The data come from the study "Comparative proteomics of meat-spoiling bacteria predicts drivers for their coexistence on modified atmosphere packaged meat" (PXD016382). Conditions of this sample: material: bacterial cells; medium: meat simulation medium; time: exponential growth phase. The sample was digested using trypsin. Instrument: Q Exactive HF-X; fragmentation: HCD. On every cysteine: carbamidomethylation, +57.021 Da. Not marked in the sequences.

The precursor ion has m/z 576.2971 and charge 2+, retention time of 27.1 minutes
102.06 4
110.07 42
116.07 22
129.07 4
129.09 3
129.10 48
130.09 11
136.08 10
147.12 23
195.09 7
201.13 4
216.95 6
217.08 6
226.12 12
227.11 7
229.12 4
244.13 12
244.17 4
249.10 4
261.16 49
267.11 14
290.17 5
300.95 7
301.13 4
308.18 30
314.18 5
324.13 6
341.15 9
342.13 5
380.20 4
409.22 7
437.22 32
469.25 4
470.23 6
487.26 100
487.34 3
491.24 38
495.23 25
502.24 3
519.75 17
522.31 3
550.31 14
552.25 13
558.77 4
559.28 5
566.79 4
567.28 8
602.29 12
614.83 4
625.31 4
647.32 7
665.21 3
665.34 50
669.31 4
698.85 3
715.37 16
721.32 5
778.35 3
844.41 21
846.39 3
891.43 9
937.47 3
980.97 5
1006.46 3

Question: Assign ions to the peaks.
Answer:
- immonium E, 102.06
- immonium H, 110.07
- y1-18, 129.10
- y1-17, 130.09
- y1, 147.12
- GH internal, 195.09
- ID-28 internal, 201.13
- PE internal, 227.11
- ID internal, 229.12
- y2-17, 244.13
- HE-18 internal, 249.10
- y2, 261.16
- HE internal, 267.11
- b3-18, 290.17
- b3, 308.18
- GHE internal, 324.13
- PEN internal, 341.15
- DPE internal, 342.13
- HEI internal, 380.20
- a4, 409.22
- b4, 437.22
- y4-18, 469.25
- y4-17, 470.23
- y4, 487.26
- y8^2, 491.24
- HEID internal, 495.23
- y9^2, 519.75
- a5, 522.31
- b5, 550.31
- p-18^2, 567.28
- y5, 602.29
- b6-18, 647.32
- b6, 665.34
- y6, 715.37
- y7, 844.41
- b8, 891.43

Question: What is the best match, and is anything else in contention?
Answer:
* LGHEIDPENK: 0.99

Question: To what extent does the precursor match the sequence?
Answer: The mass error is +15.4 ppm, as the calculated m/z is 576.2882.

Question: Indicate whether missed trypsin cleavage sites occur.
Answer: No missed sites.

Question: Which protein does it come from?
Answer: 6-phospho-beta-glucosidase (MX635_02855, A0AAW8R9Y1, Carnobacterium divergens), residues 227 to 236.

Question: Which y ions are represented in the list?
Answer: y1, y2, y4, y5, y6, y7, y8 and y9.